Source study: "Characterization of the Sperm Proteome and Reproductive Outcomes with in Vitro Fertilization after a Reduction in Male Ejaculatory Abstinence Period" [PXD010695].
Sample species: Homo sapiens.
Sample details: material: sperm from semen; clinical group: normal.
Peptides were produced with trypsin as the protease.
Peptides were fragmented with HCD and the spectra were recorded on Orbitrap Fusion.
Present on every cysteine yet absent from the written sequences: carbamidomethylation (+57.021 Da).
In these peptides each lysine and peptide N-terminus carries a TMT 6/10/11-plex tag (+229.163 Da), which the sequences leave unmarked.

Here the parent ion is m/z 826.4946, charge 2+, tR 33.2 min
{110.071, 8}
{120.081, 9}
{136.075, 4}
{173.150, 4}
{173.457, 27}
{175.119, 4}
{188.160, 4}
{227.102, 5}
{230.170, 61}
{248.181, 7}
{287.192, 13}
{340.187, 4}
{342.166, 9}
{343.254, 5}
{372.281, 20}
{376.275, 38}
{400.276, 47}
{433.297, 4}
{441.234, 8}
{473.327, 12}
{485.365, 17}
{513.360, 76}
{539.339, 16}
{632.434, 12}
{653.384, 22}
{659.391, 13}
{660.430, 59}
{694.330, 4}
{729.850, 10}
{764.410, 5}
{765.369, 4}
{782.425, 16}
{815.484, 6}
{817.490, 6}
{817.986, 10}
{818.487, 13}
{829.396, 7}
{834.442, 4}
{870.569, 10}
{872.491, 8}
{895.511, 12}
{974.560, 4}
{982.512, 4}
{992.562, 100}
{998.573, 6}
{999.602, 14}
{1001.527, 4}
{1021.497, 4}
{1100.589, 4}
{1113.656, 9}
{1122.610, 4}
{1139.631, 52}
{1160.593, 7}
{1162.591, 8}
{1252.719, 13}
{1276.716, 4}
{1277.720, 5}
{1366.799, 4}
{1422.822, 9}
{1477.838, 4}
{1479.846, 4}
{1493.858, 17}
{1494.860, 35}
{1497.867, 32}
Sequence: GLIFPLENYK
Reliability: 0.99
Runners-up: none
Precursor error: -0.3 ppm | Bond coverage: 9 of 9 | From protein: Cilia- and flagella-associated protein 54 (CFAP54, Q96N23) | Residues: 544-553 | Taxon: Homo sapiens | Neutral mass: 1650.975 Da | Stretches of unproven order: none
Annotation:
{110.071, 8} unassigned
{120.081, 9} F immonium
{136.075, 4} Y immonium
{173.150, 4} unassigned
{173.457, 27} unassigned
{175.119, 4} unassigned
{188.160, 4} unassigned
{227.102, 5} unassigned
{230.170, 61} tag ion
{248.181, 7} unassigned
{287.192, 13} b1
{340.187, 4} PLE internal
{342.166, 9} unassigned
{343.254, 5} unassigned
{372.281, 20} a2
{376.275, 38} y1
{400.276, 47} b2
{433.297, 4} unassigned
{441.234, 8} unassigned
{473.327, 12} unassigned
{485.365, 17} a3
{513.360, 76} b3
{539.339, 16} y2
{632.434, 12} a4
{653.384, 22} y3
{659.391, 13} unassigned
{660.430, 59} b4
{694.330, 4} unassigned
{729.850, 10} unassigned
{764.410, 5} y4-H2O
{765.369, 4} unassigned
{782.425, 16} y4
{815.484, 6} unassigned
{817.490, 6} precursor-H2O++
{817.986, 10} precursor-NH3++
{818.487, 13} precursor-NH3++ 13C
{829.396, 7} unassigned
{834.442, 4} unassigned
{870.569, 10} b6
{872.491, 8} unassigned
{895.511, 12} y5
{974.560, 4} y6-H2O
{982.512, 4} unassigned
{992.562, 100} y6
{998.573, 6} unassigned
{999.602, 14} b7
{1001.527, 4} unassigned
{1021.497, 4} unassigned
{1100.589, 4} unassigned
{1113.656, 9} b8
{1122.610, 4} y7-NH3
{1139.631, 52} y7
{1160.593, 7} unassigned
{1162.591, 8} unassigned
{1252.719, 13} y8
{1276.716, 4} b9
{1277.720, 5} b9 13C
{1366.799, 4} unassigned
{1422.822, 9} unassigned
{1477.838, 4} unassigned
{1479.846, 4} unassigned
{1493.858, 17} unassigned
{1494.860, 35} unassigned
{1497.867, 32} unassigned